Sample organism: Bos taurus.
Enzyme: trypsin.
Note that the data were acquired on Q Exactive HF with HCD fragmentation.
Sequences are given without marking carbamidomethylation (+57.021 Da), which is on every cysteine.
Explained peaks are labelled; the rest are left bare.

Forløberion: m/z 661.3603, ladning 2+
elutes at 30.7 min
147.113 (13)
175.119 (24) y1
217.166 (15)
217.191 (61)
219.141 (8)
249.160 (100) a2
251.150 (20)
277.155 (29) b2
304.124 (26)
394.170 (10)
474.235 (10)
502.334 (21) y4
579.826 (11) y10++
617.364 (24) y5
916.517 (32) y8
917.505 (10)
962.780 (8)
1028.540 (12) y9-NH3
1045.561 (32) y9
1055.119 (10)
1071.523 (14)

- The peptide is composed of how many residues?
  Its length is 11 residues.

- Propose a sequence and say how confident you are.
  YLENGKDTLLR, probability 99%

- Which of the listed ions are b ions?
  b2.

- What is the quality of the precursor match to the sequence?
  Error in ppm: +1.7 (calculated m/z 661.3592).

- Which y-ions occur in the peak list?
  y1, y4, y5, y8, y9 and y10.